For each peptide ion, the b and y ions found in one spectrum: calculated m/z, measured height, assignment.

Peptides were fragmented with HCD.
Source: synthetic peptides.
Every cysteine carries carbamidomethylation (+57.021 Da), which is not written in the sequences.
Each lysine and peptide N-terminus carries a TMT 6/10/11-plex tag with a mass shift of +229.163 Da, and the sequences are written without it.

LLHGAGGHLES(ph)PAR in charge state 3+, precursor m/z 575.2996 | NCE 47
* 175.119 / 49% = y1
* 246.156 / 3% = y2
* 297.202 / 43% = b3^2
* 325.713 / 29% = b4^2
* 343.209 / 41% = y3
* 343.254 / 81% = b1
* 361.232 / 7% = b5^2
* 389.742 / 12% = b6^2
* 418.253 / 10% = b7^2
* 456.338 / 100% = b2
* 486.782 / 8% = b8^2
* 593.397 / 13% = b3
* 650.419 / 12% = b4
* 691.322 / 1% = y13^2
* 721.456 / 7% = b5
* 778.477 / 10% = b6
* 835.499 / 16% = b7

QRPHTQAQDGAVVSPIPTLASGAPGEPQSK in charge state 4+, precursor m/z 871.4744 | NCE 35
* 344.713 / 22% = y4^2
* 358.229 / 2% = b1
* 376.276 / 12% = y1
* 409.234 / 2% = y5^2
* 463.308 / 19% = y2
* 473.915 / 3% = b11^3
* 486.272 / 36% = y7^2
* 514.330 / 4% = b2
* 521.790 / 4% = y8^2
* 568.971 / 2% = b14^3
* 591.366 / 6% = y3
* 646.339 / 22% = b9^2
* 674.850 / 8% = b10^2
* 688.419 / 88% = y4
* 710.368 / 56% = b11^2
* 759.902 / 66% = b12^2
* 809.437 / 47% = b13^2
* 814.441 / 3% = b22^3
* 817.462 / 6% = y5
* 852.953 / 49% = b14^2
* 870.471 / 6% = b24^3
* 874.483 / 8% = y6
* 901.479 / 12% = b15^2
* 958.021 / 62% = b16^2
* 971.536 / 100% = y7
* 1042.573 / 9% = y8
* 1048.585 / 10% = b7
* 1057.071 / 6% = b18^2
* 1099.594 / 15% = y9
* 1113.613 / 3% = b19^2
* 1149.132 / 3% = b20^2
* 1186.627 / 11% = y10
* 1257.664 / 7% = y11
* 1291.670 / 8% = b9
* 1617.866 / 4% = b13

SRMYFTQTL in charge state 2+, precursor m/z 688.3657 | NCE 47
* 132.102 / 100% = y1
* 233.150 / 62% = y2
* 317.202 / 46% = b1
* 384.207 / 38% = b4^2
* 457.741 / 19% = b5^2
* 473.303 / 62% = b2
* 508.265 / 19% = b6^2
* 572.295 / 12% = b7^2
* 604.344 / 23% = b3
* 767.407 / 35% = b4
* 914.476 / 27% = b5
* 1015.523 / 15% = b6

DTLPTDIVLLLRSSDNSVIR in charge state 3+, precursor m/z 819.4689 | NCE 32
* 175.119 / 50% = y1
* 345.197 / 29% = b1
* 446.245 / 14% = b2
* 559.329 / 29% = b3
* 588.346 / 100% = y5
* 790.485 / 7% = b12^2
* 792.975 / 64% = y14^2
* 872.456 / 43% = b6
* 877.437 / 14% = y8
* 935.030 / 86% = b15^2
* 949.539 / 21% = y17^2
* 985.540 / 7% = b7
* 1035.568 / 7% = b17^2
* 1056.605 / 14% = y19^2
* 1085.102 / 14% = b18^2
* 1141.644 / 14% = b19^2